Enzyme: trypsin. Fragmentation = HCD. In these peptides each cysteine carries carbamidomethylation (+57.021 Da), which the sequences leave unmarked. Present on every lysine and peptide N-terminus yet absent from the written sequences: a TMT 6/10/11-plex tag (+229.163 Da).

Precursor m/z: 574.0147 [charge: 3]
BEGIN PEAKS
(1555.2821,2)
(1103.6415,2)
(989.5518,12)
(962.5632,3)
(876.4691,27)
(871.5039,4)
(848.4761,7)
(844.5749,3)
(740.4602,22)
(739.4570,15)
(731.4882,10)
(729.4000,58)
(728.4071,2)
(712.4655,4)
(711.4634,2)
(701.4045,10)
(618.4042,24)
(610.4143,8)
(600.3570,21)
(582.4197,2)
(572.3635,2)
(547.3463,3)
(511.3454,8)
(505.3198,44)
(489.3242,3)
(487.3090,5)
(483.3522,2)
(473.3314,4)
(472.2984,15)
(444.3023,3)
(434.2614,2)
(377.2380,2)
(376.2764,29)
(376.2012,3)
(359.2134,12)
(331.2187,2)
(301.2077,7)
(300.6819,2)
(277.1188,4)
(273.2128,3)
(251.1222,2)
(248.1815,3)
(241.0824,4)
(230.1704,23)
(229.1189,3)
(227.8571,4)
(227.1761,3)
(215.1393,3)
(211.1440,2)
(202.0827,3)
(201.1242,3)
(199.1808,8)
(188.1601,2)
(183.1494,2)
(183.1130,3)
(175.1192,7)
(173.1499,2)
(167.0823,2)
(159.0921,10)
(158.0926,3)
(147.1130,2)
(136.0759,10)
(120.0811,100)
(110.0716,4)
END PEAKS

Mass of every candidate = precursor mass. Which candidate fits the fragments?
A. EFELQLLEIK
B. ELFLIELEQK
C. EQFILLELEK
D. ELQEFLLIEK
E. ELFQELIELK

D, which is ELQEFLLIEK.

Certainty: 0.99
Fragment annotation: 120.0811 -> imm F | 729.4000 -> b4 | 505.3198 -> y2 | 376.2764 -> y1 | 876.4691 -> b5 | 618.4042 -> y3 | 230.1704 -> whole tag | 600.3570 -> b3 | 472.2984 -> b2 | 359.2134 -> b1 | 989.5518 -> b6 | 731.4882 -> y4 | 701.4045 -> a4 | 199.1808 -> LL-CO internal | 848.4761 -> a5 | 487.3090 -> y2-H2O | 277.1188 -> EF internal | 227.1761 -> LL internal | 844.5749 -> y5 | 444.3023 -> a2 | 572.3635 -> a3 | 331.2187 -> a1